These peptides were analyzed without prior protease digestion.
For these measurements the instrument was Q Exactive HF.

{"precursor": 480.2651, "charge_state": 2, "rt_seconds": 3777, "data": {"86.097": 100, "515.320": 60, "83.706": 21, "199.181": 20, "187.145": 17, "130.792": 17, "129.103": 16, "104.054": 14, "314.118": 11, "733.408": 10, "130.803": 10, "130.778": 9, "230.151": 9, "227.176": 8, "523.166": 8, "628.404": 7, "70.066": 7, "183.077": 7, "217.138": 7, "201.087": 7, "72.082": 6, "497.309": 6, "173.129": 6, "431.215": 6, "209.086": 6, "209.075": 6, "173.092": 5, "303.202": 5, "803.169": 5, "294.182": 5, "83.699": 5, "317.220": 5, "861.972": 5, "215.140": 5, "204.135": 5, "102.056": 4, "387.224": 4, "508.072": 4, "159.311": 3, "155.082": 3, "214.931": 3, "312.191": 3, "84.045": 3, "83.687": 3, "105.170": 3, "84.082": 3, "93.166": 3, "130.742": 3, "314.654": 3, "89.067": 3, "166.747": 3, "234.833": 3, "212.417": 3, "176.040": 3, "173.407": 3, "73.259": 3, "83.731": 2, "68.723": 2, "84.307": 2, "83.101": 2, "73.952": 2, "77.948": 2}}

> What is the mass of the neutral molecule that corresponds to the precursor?
958.516 Da, i.e. (m/z − 1.00728) × 2.

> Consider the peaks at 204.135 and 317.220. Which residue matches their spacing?
The peaks are 113.085 apart, matching leucine or isoleucine (L/I) with residue mass 113.084.

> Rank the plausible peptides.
{"EAMLPTLGK": 0.99}

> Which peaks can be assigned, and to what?
y2 +GK (204.135) | y3 +L (317.220) | y5 +PT (515.320) | y6 +L (628.404) | b2 +EA (201.087) | y1-H2O (129.103) | y5-H2O (497.309) | b2-H2O (183.077) | b3-H2O (314.118) | a1 (102.056) | a2 (173.092) | internal-TL-CO (187.145) | internal-TL (215.140) | internal-LPT-H2O (294.182) | internal-LPT (312.191) | imm(P) (70.066) | imm(E-H2O) (84.045) | imm(K-NH3) (84.082) | imm(L/I) (86.097) | imm(M) (104.054)